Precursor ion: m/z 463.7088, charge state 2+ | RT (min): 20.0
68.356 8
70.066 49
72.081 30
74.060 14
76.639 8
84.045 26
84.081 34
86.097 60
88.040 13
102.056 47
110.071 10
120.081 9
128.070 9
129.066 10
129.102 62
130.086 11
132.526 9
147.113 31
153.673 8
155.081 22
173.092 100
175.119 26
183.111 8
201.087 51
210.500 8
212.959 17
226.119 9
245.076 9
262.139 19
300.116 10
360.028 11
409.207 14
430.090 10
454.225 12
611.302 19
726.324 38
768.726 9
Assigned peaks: 74.060 is Imm-T, 84.045 is Imm-E-H2O, 84.081 is Imm-K-NH3, 88.040 is Imm-D, 102.056 is Imm-E, 120.081 is Imm-F, 129.102 is y1-H2O+, 130.086 is y1-NH3+, 147.113 is y1+, 173.092 is a2+, 201.087 is b2+, 262.139 is y2+, 409.207 is y3+, 611.302 is y5+, 726.324 is y6+
Suggested sequence: AEDTTFDK
Certainty: near certain
Mods: none
Formula: C39H59N9O17
Theoretical neutral mass: 925.4029 Da
Matched intensity: 58%
Bonds covered: 5 of 7
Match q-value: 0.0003
From protein: RNA helicase aquarius (AQR, A5D7E4)
Position in protein: 393-400
Organism: Bos taurus
Observed mass: 925.403 Da
Order taken from the database: A1-E2

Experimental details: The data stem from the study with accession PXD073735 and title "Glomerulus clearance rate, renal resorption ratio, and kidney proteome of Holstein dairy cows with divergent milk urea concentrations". Sample: Bos taurus. The sample: strain: German Holstein; material: kidney cortex and medulla; medium: total mixed ration, 15% crude protein. Proteolysis was carried out with trypsin. MS/MS acquired on Q Exactive HF.